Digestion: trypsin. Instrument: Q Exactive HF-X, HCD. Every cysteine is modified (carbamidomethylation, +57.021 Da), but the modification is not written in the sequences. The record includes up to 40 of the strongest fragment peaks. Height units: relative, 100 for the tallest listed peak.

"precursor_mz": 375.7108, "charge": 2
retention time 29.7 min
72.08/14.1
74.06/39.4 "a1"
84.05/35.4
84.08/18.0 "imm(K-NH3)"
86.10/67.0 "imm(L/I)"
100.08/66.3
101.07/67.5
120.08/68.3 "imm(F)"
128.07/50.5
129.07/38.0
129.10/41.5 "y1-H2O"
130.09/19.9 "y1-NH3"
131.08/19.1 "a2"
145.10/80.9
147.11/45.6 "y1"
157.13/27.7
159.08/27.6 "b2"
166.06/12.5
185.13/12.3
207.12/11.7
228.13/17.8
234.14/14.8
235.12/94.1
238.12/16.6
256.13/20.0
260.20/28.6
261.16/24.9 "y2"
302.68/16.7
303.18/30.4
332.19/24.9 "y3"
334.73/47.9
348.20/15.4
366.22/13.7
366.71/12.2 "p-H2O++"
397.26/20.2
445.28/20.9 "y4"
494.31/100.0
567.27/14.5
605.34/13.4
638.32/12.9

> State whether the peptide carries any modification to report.
Nope.

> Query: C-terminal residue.
K (lysine).

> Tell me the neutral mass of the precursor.
749.407 Da, the result of (m/z minus 1.00728) times 2.

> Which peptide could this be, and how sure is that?
TGFLANK - firm

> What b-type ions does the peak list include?
b2.

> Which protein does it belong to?
Pyruvate kinase (Esi_0349_0012, D7FYR2), residues 97 to 103.

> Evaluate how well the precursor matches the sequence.
The computed m/z is 375.7109; the error is therefore -0.2 ppm.

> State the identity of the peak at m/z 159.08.
The peak at m/z 159.08 belongs to b2, i.e. the first 2 residues (TG), charge 1+.